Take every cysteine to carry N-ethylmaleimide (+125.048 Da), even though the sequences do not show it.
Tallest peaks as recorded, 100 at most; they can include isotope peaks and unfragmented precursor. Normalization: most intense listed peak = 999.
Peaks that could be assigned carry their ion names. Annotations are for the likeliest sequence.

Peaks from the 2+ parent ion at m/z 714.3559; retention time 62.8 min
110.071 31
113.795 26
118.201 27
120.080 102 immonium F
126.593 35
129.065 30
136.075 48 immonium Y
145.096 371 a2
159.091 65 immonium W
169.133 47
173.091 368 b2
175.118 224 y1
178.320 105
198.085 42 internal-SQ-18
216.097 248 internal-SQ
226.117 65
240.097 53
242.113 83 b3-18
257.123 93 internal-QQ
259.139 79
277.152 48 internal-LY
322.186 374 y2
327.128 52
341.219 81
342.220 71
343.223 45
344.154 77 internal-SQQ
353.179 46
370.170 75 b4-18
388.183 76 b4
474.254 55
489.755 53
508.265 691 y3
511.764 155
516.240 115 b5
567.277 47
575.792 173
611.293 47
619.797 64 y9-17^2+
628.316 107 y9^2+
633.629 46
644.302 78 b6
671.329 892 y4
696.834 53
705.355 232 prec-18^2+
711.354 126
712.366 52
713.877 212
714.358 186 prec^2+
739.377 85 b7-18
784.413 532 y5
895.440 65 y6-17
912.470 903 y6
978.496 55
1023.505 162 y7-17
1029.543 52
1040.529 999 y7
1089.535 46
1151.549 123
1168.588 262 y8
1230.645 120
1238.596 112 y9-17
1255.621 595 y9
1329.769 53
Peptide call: TASQQQLYWFR 0.99
Mods: none | Elemental formula: C66H94N18O18 | Theoretical neutral mass: 1426.6993 Da | Explained intensity: 79% | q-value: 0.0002 | Neutral mass: 1426.697 Da | Order taken from the database: T1-A2

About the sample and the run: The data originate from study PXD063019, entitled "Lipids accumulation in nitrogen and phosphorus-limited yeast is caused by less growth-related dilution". Species listed for the study: Yarrowia lipolytica and Rhodotorula toruloides. The sample: strain: IFO0880; material: cells; method: label-free data-dependent acquisition, Orbitrap Fusion Lumos. Protease for the digest: trypsin. Precursor fragmentation: HCD.